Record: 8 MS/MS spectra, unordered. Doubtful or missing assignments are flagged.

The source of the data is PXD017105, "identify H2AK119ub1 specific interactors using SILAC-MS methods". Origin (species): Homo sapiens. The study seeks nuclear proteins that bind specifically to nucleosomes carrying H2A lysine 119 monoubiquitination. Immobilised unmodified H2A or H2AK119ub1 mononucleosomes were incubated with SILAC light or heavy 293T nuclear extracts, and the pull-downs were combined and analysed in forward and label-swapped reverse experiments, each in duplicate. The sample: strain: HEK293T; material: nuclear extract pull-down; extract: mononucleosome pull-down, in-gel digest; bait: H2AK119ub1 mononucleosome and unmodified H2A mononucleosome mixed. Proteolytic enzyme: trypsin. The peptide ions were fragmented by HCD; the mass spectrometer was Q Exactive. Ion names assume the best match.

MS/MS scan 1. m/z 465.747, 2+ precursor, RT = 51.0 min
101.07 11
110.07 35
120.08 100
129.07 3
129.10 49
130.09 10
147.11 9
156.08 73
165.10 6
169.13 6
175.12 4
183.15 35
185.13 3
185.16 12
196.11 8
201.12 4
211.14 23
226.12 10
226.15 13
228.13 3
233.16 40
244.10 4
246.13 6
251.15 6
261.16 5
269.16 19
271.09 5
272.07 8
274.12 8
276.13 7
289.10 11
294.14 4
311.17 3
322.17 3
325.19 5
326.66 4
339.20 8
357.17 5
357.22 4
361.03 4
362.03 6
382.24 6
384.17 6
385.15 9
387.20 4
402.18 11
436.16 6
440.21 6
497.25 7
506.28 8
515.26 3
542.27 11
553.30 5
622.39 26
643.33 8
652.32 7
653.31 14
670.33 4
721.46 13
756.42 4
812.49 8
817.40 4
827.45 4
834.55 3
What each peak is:
* 156.08 = y1
* 269.16 = y2
* 382.24 = y3
* 542.27 = y4
* 670.33 = y5
* 817.40 = y6
* 261.16 = b2
* 251.15 = y2-H2O
* 653.31 = y5-NH3
* 233.16 = a2
* 246.13 = internal C[+57.0215]L-CO
* 274.12 = internal C[+57.0215]L
* 276.13 = internal FQ
* 289.10 = internal QC[+57.0215]
* 387.20 = internal C[+57.0215]LL
* 402.18 = internal QC[+57.0215]L
* 436.16 = internal FQC[+57.0215]
* 515.26 = internal QC[+57.0215]LL
* 101.07 = immonium Q
* 110.07 = immonium H
* 120.08 = immonium F
Possible identities:
- LFQC[+57.0215]LLH - secure
Theoretical neutral mass: 929.4793 Da
Matched intensity: 50%
Protein: X-ray repair cross-complementing protein 5 (XRCC5, P13010)
Measured neutral mass: 929.479 Da
Order not shown by the fragments: none

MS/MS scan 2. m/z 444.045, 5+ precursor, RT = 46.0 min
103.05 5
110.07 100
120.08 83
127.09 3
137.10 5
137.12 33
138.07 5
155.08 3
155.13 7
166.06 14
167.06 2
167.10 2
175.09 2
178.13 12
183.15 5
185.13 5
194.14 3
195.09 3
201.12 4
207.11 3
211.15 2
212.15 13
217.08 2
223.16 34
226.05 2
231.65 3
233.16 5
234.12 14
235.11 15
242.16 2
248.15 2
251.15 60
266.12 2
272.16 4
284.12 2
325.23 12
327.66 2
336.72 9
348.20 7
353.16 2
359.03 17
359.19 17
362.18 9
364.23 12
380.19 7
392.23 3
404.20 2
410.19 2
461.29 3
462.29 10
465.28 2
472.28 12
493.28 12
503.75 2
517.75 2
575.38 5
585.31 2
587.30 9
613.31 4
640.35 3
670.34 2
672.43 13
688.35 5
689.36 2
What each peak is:
* 155.13 = y1
* 212.15 = y2
* 325.23 = y3
* 462.29 = y4
* 231.65 = y4²⁺
* 575.38 = y5
* 672.43 = y6
* 336.72 = y6²⁺
* 251.15 = b2
* 364.23 = b3
* 137.12 = y1-H2O
* 194.14 = y2-H2O
* 223.16 = a2
* 127.09 = internal GP-CO
* 155.08 = internal GP
* 183.15 = internal PL-CO
* 195.09 = internal HG
* 207.11 = internal FS-CO
* 211.15 = internal PL
* 235.11 = internal FS
* 266.12 = internal GAH
* 284.12 = internal GPE
* 348.20 = internal PLH
* 353.16 = internal SGAH
* 461.29 = internal PLHL
* 110.07 = immonium H
* 120.08 = immonium F
Possible identities:
- LHIFSGAHGPEK[+8.0142]DFPLHLGK[+8.0142] - probable
Theoretical neutral mass: 2215.1873 Da
Matched intensity: 69%
Protein: Mediator of DNA damage checkpoint protein 1 (MDC1, Q14676)
Measured neutral mass: 2215.189 Da
Order not shown by the fragments: L1-H2, F4-F14

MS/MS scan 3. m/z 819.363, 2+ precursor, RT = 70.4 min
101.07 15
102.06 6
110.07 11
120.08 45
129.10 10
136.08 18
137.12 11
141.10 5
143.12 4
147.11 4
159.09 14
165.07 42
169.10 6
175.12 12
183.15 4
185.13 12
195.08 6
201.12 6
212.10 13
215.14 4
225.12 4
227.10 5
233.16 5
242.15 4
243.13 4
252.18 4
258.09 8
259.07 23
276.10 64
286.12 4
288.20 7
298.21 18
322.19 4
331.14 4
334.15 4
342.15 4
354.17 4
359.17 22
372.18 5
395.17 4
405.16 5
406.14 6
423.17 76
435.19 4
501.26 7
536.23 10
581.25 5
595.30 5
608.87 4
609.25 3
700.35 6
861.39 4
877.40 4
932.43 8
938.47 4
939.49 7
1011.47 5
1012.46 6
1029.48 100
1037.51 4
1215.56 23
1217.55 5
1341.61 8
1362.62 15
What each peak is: no assignments
Possible identities: no confident match
Measured neutral mass: 1636.711 Da

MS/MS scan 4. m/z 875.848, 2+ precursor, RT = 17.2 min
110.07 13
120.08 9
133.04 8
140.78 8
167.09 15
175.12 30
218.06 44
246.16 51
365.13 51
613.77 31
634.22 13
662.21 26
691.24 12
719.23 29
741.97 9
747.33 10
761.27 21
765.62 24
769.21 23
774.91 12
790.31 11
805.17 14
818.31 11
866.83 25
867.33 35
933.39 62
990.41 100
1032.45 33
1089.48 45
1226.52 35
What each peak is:
* 175.12 = y1
* 246.16 = y2
* 747.33 = y6
* 933.39 = y7
* 990.41 = y8
* 1089.48 = y9
* 1226.52 = y10
* 613.77 = y10²⁺
* 218.06 = b2
* 365.13 = b3
* 662.21 = b5
* 761.27 = b6
* 818.31 = b7
* 133.04 = a1
* 634.22 = a5
* 790.31 = a7
* 866.83 = precursor-H2O²⁺
* 867.33 = precursor-NH3²⁺
* 110.07 = immonium H
* 120.08 = immonium F
Possible identities:
- C[+57.0215]GFC[+57.0215]HVGE[+57.0215]EENEAR - uncertain
Measured neutral mass: 1749.681 Da

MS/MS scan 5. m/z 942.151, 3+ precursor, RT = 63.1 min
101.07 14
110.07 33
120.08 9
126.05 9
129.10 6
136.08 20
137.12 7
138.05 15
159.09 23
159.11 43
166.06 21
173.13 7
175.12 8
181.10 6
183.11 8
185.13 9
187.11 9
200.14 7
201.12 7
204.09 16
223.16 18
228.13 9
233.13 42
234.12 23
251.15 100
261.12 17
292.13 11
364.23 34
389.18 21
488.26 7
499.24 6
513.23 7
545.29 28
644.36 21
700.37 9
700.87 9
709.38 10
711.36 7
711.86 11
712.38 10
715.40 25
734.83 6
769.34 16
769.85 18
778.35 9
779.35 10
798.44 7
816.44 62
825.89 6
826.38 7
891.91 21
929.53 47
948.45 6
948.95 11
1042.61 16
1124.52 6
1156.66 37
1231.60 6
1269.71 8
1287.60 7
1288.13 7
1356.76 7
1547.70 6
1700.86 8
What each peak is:
* 185.13 = y1
* 545.29 = y5
* 644.36 = y6
* 715.40 = y7
* 816.44 = y8
* 929.53 = y9
* 1042.61 = y10
* 1156.66 = y11
* 1356.76 = y13
* 251.15 = b2
* 364.23 = b3
* 513.23 = b8²⁺
* 1124.52 = b9
* 734.83 = b12²⁺
* 778.35 = b13²⁺
* 891.91 = b15²⁺
* 948.45 = b16²⁺
* 798.44 = y8-H2O
* 769.34 = b13-H2O²⁺
* 769.85 = b13-NH3²⁺
* 825.89 = b14-H2O²⁺
* 826.38 = b14-NH3²⁺
* 223.16 = a2
* 173.13 = internal LS-CO
* 183.11 = internal LS-H2O
* 200.14 = internal IN-CO
* 201.12 = internal LS
* 228.13 = internal IN
* 101.07 = immonium Q
* 110.07 = immonium H
* 136.08 = immonium Y
* 948.95 = b16²⁺ isotope
Possible identities:
- LHLSYC[+57.0215]NHVTDQSINLLTAVGTTTR[+10.0083] - secure
Theoretical neutral mass: 2823.4213 Da
Matched intensity: 61%
Protein: Lysine-specific demethylase 2B (KDM2B, Q8NHM5)
Measured neutral mass: 2823.431 Da
Order not shown by the fragments: L1-H2, S4-H8, T10-Q12, G21-T24

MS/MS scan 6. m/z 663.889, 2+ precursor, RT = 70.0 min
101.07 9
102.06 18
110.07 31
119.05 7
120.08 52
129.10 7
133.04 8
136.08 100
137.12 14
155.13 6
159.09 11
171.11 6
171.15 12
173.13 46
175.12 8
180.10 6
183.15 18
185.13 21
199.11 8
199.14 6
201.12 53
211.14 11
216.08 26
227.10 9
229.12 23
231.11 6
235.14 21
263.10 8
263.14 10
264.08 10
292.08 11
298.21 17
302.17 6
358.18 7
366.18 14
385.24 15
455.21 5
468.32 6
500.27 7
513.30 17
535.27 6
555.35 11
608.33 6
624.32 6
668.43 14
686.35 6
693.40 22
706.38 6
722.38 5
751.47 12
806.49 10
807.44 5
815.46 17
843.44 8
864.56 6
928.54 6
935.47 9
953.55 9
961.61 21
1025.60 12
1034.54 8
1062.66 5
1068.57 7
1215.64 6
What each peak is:
* 185.13 = y1
* 298.21 = y2
* 468.32 = y4
* 555.35 = y5
* 668.43 = y6
* 815.46 = y7
* 928.54 = y8
* 1025.60 = y9
* 513.30 = y9²⁺
* 201.12 = b2
* 302.17 = b3
* 751.47 = y7-CH4SO
* 864.56 = y8-CH4SO
* 961.61 = y9-CH4SO
* 1062.66 = y10-CH4SO
* 173.13 = a2
* 358.18 = internal PLM[+15.9949]
Possible identities:
- SITPLM[+15.9949]LSGIIR[+10.0083] - secure
Theoretical neutral mass: 1325.7616 Da
Matched intensity: 31%
Protein: Lysine-specific demethylase 2B (KDM2B, Q8NHM5)
Measured neutral mass: 1325.763 Da
Order not shown by the fragments: S1-I2, G9-I10

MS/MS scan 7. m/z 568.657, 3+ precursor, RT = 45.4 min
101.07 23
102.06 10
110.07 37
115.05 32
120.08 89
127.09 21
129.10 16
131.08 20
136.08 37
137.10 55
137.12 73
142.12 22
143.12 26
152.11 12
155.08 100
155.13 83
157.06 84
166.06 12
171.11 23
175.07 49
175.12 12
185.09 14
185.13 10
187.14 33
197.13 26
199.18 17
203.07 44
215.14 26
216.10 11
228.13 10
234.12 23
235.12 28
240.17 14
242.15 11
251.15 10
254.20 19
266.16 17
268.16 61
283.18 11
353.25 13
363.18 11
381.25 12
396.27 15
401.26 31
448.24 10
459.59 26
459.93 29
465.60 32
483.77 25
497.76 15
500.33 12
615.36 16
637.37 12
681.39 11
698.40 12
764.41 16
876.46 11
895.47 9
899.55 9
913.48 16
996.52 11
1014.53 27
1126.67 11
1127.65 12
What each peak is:
* 155.13 = y1
* 283.18 = y2
* 396.27 = y3
* 1126.67 = y9
* 215.14 = b2
* 137.12 = y1-H2O
* 266.16 = y2-NH3
* 197.13 = b2-H2O
* 187.14 = a2
* 101.07 = immonium Q
* 102.06 = immonium E
* 110.07 = immonium H
* 136.08 = immonium Y
Possible identities:
- LTEPHQVYVQILQK[+8.0142] - favoured
Measured neutral mass: 1702.949 Da

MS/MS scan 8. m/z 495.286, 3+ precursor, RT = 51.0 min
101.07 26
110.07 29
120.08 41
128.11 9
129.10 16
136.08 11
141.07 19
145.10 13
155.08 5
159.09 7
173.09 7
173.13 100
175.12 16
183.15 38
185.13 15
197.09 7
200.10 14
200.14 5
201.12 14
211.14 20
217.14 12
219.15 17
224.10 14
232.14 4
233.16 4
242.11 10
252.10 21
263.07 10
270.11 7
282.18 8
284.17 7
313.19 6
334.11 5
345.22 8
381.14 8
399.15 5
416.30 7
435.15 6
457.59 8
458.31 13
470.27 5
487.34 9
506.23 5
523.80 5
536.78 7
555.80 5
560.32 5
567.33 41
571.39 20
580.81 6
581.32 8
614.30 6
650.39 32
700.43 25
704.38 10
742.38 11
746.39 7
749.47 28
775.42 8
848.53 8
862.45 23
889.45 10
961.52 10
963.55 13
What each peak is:
* 185.13 = y1
* 470.27 = y3
* 567.33 = y4
* 284.17 = y4²⁺
* 704.38 = y5
* 775.42 = y6
* 862.45 = y7
* 961.52 = y8
* 580.81 = y10²⁺
* 457.59 = y12³⁺
* 211.14 = b2
* 536.78 = y9-NH3²⁺
* 183.15 = a2
* 282.18 = internal PLA
* 313.19 = internal LAQ
* 101.07 = immonium Q
* 110.07 = immonium H
* 159.09 = immonium W
Possible identities:
- LPLAQVSAHPWVR[+10.0083] - secure
Theoretical neutral mass: 1482.8335 Da
Matched intensity: 31%
Protein: Aurora kinase B (AURKB, Q96GD4)
Measured neutral mass: 1482.836 Da
Order not shown by the fragments: A4-Q5, W11-V12